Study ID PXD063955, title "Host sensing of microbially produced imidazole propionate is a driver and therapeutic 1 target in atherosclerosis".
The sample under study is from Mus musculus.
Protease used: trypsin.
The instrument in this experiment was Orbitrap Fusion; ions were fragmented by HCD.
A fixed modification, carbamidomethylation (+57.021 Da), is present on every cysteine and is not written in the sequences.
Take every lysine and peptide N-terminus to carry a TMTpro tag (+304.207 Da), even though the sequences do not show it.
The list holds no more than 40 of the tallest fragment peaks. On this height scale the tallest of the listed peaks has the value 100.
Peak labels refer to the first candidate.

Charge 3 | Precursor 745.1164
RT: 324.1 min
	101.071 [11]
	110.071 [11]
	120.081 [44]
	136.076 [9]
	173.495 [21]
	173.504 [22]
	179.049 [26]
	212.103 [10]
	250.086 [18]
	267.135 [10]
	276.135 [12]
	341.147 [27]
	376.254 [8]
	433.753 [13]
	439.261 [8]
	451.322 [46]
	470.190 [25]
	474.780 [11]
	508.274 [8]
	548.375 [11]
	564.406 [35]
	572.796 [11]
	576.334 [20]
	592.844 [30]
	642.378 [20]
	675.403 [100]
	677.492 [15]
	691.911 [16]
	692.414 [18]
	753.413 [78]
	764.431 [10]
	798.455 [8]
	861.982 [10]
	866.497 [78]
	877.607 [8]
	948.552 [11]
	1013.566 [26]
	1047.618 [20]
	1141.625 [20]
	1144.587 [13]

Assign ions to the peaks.
int PNE (341.15) | b1 (376.25) | y1 (451.32) | int PNEE (470.19) | y2 (564.41) | b3 (576.33) | b4 (675.40) | y3 (677.49) | y5 (877.61) | b8 (1144.59)

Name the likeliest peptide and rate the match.
AAEVPNEELVSLLLK
Est. probability: 0.99

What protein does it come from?
Intermembrane lipid transfer protein VPS13C (Vps13c, Q8BX70), residues 899 to 913.